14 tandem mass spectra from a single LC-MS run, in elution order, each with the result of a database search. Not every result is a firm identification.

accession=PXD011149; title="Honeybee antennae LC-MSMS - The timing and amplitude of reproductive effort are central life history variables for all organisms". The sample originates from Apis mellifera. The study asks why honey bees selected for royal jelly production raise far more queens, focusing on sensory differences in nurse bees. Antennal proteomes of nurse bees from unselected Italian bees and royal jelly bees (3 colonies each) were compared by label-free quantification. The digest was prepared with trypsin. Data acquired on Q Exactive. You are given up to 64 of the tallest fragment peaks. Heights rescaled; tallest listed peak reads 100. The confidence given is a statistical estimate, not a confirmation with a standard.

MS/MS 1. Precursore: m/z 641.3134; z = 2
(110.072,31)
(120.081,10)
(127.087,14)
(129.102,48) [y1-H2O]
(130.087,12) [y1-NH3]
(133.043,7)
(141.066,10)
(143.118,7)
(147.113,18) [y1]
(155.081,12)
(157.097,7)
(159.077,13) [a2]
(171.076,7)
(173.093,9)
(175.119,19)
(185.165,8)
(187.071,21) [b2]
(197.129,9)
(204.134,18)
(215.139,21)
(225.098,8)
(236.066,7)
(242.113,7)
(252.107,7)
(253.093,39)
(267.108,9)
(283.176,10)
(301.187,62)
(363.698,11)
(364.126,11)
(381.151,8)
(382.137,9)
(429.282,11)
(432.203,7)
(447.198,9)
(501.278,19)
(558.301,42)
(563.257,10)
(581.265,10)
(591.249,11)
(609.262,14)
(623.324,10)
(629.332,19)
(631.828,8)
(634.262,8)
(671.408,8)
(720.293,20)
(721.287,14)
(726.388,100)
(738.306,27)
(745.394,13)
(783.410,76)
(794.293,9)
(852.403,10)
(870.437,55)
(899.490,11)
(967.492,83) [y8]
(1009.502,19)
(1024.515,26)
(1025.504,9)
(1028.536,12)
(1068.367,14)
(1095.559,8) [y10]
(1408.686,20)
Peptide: EGGALSMTEMKK (prob. 20%); DHETLSTHNVK isolated at M+1 (prob. 5%)
The evidence is split between these peptides.

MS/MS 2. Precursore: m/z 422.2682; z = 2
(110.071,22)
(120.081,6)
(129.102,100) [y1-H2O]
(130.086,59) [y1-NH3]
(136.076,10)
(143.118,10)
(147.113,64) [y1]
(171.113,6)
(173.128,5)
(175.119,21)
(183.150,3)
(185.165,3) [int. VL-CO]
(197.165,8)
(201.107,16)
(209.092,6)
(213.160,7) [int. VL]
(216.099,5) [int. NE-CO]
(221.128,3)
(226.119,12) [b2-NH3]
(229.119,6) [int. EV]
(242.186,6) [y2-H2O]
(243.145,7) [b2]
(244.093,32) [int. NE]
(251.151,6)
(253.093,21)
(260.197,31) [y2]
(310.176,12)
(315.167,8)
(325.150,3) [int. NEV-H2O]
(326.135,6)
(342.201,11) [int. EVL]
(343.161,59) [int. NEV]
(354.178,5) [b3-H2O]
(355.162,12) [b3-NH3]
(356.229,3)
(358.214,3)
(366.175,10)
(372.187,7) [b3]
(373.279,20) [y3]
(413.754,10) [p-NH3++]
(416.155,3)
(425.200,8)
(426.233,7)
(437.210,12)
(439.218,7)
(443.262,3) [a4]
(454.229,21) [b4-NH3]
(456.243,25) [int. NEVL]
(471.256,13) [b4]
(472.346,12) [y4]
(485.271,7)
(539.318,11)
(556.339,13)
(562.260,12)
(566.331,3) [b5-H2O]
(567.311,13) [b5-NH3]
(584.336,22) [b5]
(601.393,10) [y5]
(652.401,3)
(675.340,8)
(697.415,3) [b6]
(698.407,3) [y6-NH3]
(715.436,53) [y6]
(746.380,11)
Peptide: KNEVLLK (prob. 98%)

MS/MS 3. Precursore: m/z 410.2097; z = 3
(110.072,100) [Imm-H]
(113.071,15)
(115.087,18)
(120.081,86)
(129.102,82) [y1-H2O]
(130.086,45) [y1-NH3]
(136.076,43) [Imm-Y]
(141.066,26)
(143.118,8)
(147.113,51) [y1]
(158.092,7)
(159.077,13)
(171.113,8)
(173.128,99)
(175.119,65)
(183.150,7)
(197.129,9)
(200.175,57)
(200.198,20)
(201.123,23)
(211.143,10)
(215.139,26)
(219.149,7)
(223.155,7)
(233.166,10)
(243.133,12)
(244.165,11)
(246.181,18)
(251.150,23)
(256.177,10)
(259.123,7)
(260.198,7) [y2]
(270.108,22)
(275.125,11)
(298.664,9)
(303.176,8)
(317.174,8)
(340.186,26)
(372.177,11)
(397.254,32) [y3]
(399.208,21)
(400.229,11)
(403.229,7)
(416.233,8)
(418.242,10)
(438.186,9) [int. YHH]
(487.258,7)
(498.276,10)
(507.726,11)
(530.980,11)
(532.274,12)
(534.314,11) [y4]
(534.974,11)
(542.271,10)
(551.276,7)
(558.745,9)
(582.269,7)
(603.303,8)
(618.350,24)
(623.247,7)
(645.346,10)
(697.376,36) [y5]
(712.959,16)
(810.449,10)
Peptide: MGTEIYHHLK (prob. 95%)

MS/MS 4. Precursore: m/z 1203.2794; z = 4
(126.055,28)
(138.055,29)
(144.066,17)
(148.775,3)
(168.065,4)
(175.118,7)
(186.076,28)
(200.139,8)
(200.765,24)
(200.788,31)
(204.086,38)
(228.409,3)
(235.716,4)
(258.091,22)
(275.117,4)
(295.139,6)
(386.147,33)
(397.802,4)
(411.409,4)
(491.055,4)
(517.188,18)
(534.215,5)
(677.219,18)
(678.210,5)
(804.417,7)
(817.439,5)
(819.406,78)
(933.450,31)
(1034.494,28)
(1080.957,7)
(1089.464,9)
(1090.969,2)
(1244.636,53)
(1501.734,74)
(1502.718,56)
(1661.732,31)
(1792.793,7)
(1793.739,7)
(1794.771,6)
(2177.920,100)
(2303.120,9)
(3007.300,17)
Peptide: no confident match

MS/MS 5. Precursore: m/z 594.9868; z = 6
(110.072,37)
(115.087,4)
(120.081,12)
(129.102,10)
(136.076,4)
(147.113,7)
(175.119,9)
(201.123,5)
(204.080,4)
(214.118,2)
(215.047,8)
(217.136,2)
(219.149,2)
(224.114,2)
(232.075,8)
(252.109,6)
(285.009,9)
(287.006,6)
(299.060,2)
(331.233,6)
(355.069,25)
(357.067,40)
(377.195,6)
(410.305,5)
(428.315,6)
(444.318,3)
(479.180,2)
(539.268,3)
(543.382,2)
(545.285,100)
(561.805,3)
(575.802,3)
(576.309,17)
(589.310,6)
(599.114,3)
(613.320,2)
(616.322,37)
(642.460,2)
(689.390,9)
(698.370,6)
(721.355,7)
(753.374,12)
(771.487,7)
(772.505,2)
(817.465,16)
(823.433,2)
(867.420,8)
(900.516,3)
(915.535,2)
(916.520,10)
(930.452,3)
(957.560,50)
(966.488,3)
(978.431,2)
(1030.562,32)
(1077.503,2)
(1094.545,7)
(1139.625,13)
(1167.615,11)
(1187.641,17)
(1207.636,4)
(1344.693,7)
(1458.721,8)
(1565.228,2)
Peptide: none found

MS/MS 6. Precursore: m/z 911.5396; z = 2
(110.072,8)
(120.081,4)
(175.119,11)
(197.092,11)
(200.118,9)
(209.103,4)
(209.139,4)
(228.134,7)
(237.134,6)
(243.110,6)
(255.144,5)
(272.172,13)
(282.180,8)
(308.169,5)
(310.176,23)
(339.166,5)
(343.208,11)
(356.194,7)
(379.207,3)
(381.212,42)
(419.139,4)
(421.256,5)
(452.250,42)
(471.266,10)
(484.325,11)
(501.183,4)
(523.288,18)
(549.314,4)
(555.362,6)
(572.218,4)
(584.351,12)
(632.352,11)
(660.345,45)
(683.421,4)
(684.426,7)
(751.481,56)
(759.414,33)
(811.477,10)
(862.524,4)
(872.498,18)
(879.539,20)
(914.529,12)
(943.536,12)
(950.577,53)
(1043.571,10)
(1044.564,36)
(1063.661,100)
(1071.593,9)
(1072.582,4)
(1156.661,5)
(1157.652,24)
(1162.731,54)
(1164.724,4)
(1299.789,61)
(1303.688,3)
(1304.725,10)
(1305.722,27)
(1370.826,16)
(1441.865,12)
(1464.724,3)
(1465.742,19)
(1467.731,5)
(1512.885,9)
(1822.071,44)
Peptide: unidentified
Part of the spectrum fits: LNQC[+57.0215]FLMTQVIQAPR (2+, m/z 909.97): y1 175.119, b2 228.134, y2 272.172, y3 343.208, b3 356.194, y4 471.266, y5 584.351, y6 683.421, y7 811.477, y9 1043.571

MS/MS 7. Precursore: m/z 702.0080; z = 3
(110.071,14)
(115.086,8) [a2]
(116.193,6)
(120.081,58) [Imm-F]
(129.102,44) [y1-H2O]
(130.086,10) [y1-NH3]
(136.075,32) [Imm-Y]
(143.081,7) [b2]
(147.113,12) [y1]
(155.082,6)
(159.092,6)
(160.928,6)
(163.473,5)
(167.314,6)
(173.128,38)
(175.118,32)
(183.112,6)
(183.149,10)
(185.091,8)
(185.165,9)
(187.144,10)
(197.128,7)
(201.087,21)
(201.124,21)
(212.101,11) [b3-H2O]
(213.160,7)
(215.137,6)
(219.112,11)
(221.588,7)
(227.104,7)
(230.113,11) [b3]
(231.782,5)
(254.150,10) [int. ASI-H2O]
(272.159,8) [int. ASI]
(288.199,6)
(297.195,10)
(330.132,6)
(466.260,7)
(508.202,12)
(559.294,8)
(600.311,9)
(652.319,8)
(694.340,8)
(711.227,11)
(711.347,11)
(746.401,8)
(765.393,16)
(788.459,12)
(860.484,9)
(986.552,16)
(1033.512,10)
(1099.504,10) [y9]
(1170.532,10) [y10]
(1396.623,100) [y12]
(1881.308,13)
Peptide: AASIAFFPEAC[+57.0215]DYLADSKK (prob. 90%)

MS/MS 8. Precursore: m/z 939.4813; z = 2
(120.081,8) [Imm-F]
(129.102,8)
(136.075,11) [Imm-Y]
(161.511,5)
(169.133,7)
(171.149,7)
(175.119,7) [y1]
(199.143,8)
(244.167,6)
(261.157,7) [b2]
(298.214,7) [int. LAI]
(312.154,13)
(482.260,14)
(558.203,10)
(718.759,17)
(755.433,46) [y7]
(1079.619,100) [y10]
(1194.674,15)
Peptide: FLTC[+57.0215]YNPNIPLAIGER (prob. 85%)

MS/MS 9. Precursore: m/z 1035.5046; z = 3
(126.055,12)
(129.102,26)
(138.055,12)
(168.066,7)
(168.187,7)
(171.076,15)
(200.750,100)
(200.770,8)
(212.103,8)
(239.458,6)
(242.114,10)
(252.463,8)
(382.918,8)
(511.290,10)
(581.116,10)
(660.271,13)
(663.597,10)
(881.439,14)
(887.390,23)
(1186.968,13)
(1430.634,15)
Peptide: no reliable match

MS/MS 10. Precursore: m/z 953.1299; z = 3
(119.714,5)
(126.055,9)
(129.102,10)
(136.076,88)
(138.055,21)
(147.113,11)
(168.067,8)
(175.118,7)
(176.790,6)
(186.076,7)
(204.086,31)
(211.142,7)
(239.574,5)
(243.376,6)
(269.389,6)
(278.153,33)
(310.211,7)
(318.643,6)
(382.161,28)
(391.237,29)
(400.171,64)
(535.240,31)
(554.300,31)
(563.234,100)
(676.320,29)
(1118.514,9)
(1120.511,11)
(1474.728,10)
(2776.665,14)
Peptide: no peptide assigned

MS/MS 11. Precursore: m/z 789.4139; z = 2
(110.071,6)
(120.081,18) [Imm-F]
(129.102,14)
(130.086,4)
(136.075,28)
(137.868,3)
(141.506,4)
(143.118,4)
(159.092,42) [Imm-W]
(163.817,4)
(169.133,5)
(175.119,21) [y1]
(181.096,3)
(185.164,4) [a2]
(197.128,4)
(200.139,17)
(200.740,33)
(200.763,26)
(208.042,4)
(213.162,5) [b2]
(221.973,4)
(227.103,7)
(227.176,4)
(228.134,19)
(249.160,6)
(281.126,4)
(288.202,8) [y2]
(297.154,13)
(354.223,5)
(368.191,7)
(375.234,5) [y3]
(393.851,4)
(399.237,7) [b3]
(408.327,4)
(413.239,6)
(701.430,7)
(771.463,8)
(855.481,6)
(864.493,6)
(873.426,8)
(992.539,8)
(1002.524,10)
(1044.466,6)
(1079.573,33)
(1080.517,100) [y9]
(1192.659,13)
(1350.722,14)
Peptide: VLWVPFSMQDSLR (prob. 55%)

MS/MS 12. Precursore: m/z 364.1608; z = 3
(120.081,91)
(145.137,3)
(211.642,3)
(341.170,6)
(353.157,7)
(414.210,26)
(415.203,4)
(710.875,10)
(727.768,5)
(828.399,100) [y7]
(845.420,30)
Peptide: MMTEHDAQK (prob. 30%)

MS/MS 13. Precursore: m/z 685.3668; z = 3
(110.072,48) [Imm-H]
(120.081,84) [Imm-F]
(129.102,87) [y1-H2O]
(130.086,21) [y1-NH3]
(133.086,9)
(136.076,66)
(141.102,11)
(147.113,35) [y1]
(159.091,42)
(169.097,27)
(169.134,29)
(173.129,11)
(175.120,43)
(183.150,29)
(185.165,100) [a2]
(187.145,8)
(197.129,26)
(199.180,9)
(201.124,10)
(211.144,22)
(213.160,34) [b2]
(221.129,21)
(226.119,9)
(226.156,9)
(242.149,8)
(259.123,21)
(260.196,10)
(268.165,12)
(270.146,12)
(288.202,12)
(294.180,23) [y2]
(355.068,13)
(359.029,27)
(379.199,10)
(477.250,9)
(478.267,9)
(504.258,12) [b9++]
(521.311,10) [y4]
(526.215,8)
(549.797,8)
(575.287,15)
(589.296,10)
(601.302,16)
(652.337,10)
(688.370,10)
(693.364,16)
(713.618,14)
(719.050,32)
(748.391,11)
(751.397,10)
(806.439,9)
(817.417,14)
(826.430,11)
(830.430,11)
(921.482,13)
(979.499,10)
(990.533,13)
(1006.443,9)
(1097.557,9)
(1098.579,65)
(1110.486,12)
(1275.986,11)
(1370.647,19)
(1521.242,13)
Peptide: VIAAC[+57.0215]NHQIADQLVNLFK (prob. 75%)

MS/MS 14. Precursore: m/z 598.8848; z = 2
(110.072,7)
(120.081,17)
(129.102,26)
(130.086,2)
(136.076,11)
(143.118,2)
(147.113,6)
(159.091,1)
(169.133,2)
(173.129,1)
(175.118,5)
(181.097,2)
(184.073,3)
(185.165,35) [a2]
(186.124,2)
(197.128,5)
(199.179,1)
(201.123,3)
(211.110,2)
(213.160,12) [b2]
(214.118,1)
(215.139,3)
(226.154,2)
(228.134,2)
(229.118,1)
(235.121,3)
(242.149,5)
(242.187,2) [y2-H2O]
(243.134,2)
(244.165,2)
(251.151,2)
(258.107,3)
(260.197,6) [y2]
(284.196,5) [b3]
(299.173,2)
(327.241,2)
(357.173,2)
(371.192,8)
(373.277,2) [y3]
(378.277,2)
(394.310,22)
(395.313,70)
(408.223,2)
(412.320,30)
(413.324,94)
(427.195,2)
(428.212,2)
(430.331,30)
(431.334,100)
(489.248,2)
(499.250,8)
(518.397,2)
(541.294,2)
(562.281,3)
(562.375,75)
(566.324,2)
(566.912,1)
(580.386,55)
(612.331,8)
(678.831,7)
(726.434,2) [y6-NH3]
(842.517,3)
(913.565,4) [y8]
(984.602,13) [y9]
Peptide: IVAAVQEILKL (prob. 50%)